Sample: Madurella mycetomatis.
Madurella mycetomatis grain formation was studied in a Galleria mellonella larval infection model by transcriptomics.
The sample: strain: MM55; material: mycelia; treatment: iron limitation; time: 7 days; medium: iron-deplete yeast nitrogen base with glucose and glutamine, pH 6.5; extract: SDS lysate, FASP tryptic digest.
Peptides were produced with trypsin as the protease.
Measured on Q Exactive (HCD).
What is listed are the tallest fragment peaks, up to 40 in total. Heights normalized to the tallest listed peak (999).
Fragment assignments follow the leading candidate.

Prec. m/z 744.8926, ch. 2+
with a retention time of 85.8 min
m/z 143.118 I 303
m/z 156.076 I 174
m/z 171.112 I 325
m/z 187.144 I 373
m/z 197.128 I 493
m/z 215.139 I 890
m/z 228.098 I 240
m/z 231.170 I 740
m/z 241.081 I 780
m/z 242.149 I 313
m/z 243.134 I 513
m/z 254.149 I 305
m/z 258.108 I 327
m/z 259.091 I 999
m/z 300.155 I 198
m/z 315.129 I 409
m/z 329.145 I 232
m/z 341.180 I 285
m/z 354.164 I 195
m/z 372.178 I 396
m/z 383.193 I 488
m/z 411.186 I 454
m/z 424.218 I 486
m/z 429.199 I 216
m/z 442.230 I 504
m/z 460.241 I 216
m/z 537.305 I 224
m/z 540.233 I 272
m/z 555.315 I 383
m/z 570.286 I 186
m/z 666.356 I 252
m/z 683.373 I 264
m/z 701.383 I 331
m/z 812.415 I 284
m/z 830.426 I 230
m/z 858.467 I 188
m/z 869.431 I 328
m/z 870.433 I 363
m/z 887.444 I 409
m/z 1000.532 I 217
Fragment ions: {"231.170": "y(2)", "215.139": "b(2)", "460.241": "b(5)", "701.383": "b(7)", "830.426": "b(8)", "887.444": "b(9)", "1000.532": "b(10)", "197.128": "b(2)-H2O", "254.149": "b(3)-H2O", "341.180": "b(4)-H2O", "442.230": "b(5)-H2O", "555.315": "b(6)-H2O", "683.373": "b(7)-H2O", "812.415": "b(8)-H2O", "869.431": "b(9)-H2O", "187.144": "a(2)", "143.118": "internal-GL-CO", "171.112": "internal-GL", "241.081": "internal-EE-H2O", "242.149": "internal-LQ", "243.134": "internal-LE", "258.108": "internal-QE", "259.091": "internal-EE", "300.155": "internal-EGL", "315.129": "internal-QEG", "354.164": "internal-LEE-H2O", "372.178": "internal-LEE", "429.199": "internal-EGLE", "870.433": "b(9)-H2O iso1"}
Plausible peptides:
#1 LTGSTLQEGLEELV	high
Formula: C64H109N15O25; Calculated mass: 1487.7719 Da; Precursor error: -0.8 ppm; Intensity explained: 78%; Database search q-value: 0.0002; Protein match: Phosphoribosylaminoimidazole-succinocarboxamide synthase (MMYC01_200853, A0A175WG07); Taxon: Madurella mycetomatis; Stretches of unproven order: L1-T2, G3-T5, L6-Q7, L13-V14